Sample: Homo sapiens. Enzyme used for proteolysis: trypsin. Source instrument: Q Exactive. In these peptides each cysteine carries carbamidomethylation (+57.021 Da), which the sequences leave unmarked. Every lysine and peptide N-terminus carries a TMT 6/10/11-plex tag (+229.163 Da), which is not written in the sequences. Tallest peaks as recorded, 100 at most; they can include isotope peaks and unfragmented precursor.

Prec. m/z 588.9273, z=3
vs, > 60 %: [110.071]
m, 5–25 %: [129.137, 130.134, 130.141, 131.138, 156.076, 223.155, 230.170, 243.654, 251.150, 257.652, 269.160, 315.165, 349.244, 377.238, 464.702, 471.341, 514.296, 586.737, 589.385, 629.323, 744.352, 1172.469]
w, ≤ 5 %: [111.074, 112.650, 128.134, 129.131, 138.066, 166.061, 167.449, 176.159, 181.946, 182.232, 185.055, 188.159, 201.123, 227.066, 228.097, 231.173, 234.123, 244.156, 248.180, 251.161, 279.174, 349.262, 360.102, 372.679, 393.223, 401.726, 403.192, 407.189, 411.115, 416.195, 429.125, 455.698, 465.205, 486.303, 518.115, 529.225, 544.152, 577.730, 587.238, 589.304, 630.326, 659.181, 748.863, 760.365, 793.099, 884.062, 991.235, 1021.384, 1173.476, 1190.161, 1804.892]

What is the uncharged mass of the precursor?
Take the m/z, subtract 1.00728, multiply what remains by 3, and you get 1763.760 Da.

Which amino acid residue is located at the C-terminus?
Leucine or isoleucine, i.e. L/I.

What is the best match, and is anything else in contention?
{"FHDDS(ph)DEDLLHI": "99%"}

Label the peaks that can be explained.
  110.071 immonium H
  111.074 immonium H isotope
  128.134 tag reporter
  129.131 tag reporter
  129.137 tag reporter
  130.134 tag reporter
  130.141 tag reporter
  131.138 tag reporter
  230.170 intact tag
  231.173 intact tag isotope
  251.150 y2-H2O
  257.652 b2^2+
  269.160 y2
  315.165 b3^2+
  349.244 a1
  360.102 internal-DED
  372.679 b4^2+
  377.238 b1
  407.189 b5-H3PO4^2+
  464.702 b6-H3PO4^2+
  465.205 b6-H3PO4^2+ isotope
  486.303 a2
  514.296 b2
  529.225 b7-H3PO4^2+
  586.737 b8-H3PO4^2+
  587.238 b8-H3PO4^2+ isotope
  629.323 b3
  630.326 b3 isotope
  744.352 b4
  1172.469 b8-H3PO4
  1173.476 b8-H3PO4 isotope

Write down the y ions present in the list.
y2.

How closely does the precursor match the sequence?
Theoretical m/z 588.9275; mass error -0.3 ppm.